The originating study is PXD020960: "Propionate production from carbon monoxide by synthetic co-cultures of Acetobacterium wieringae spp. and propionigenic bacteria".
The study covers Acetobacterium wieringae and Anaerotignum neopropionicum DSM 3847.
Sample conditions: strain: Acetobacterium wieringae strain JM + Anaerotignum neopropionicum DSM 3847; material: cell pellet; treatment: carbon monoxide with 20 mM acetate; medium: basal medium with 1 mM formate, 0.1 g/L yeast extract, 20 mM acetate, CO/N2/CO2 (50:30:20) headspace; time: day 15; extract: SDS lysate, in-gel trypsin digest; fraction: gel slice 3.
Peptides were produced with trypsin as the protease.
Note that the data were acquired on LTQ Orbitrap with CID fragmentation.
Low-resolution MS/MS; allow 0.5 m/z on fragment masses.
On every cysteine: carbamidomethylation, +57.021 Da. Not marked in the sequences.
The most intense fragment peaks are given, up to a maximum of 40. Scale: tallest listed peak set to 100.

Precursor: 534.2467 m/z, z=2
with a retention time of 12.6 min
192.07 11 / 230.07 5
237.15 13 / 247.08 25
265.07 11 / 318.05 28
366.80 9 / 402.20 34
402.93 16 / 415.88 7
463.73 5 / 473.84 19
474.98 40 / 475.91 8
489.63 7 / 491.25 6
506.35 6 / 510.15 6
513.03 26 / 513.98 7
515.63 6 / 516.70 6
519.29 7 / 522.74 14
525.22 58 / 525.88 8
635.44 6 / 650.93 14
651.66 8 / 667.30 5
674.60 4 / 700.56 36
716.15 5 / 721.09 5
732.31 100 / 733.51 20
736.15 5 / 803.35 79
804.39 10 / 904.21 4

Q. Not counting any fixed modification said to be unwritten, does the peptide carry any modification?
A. No, there is none to report.

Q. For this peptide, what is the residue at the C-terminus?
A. K, lysine.

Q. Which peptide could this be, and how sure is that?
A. YTAPCGEAAK (prob. 99%)

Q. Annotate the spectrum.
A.
474.98  y5+
635.44  y6+
732.31  y7+
366.80  y7++
803.35  y8+
402.20  y8++
265.07  b2+
247.08  b2-H2O+
237.15  a2+
318.05  b3-H2O+ or y6++
525.22  precursor-H2O++
475.91  y5+ M+1
804.39  y8+ M+1

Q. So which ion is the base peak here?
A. At m/z 732.31: y7+, corresponding to the last 7 residues (PCGEAAK), charge 1+.

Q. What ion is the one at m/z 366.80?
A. That peak, m/z 366.80, is y7++: the last 7 residues (PCGEAAK), charge 2+.

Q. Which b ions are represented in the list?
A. b2.

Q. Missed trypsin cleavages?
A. No.